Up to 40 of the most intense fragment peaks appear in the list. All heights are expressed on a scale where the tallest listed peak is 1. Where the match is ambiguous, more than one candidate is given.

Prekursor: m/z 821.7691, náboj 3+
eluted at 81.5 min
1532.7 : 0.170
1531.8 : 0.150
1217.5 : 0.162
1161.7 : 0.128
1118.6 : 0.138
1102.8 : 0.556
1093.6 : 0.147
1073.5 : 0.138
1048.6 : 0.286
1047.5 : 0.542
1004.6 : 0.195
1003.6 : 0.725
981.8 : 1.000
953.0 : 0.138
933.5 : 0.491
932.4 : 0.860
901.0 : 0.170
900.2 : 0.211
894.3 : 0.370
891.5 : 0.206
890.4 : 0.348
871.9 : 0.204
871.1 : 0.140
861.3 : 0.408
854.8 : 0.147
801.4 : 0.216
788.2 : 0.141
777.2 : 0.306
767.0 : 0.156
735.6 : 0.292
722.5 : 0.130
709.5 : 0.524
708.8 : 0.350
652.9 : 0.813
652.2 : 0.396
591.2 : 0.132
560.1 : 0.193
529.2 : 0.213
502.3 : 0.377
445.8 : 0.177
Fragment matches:
- 502.3: y4
- 722.5: y6 +GY
- 932.4: y8 +PL
- 1047.5: y9 +D
- 1217.5: y11 +GL
- 777.2: b5
- 890.4: b6 +L
- 1003.6: b7 +L
- 1118.6: b8 +D
- 560.1: b8²⁺
- 652.2: b10²⁺ +QG
- 708.8: b11²⁺ +L
- 1531.8: b12 +D
- 871.9: b14²⁺ +PL
- 900.2: b15²⁺ +G
- 981.8: b16²⁺ +Y
- 1102.8: b18²⁺ +EI
- 1093.6: b18-H2O²⁺
- 891.5: b6+i
- 933.5: y8+i
- 1004.6: b7+i
- 1048.6: y9+i
- 1532.7: b12+i
Peptide matches:
- (tmt)-ESSLMLLDQGLDPLGYEIQL (99%)
Modifications: a TMT 6/10/11-plex tag on the N-terminus
Formula: C107[13C]4H180N23[15N]O36S
Mass error: +1.5 ppm
Backbone bonds with an ion: 12 of 19
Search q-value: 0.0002
From protein: Nuclear pore complex protein Nup107 (NUP107, P57740)
Location: 906-925
Measured neutral mass: 2462.285 Da

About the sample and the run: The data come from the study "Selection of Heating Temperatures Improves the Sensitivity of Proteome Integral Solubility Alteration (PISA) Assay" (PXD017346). Sampled organism(s): Homo sapiens. Sample details: material: cell line lysate. Digest: trypsin. Instrument: Orbitrap Fusion; fragmentation: CID. Expect fragment mass errors of up to 0.5 m/z.